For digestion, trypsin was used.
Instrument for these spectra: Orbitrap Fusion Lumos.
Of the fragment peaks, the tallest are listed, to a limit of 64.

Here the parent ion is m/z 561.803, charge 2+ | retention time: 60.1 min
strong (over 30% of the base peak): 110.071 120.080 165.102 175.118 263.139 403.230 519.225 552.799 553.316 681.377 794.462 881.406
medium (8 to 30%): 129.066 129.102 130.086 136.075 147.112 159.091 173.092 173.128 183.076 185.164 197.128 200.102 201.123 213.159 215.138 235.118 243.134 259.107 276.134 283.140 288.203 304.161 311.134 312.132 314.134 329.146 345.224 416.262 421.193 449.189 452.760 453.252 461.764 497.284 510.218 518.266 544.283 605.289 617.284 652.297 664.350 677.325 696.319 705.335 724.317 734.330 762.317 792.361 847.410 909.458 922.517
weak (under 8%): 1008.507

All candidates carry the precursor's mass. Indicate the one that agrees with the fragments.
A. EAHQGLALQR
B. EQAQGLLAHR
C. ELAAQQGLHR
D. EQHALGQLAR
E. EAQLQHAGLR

E: EAQLQHAGLR. Matching b and y ions: 5 for A, 4 for B, 3 for C, 2 for D and 11 for E.

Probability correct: 99%
Peak annotations: 110.07 = imm. H | 173.09 = a2 | 175.12 = y1 | 183.08 = b2-H2O | 288.20 = y2 | 311.13 = b3-H2O | 329.15 = b3 | 345.22 = y3 | 416.26 = y4 | 453.25 = y8-NH3++ | 461.76 = y8++ | 497.28 = y9++ | 552.80 = p-H2O++ | 553.32 = y5 | 664.35 = y6-NH3 | 681.38 = y6 | 794.46 = y7 | 922.52 = y8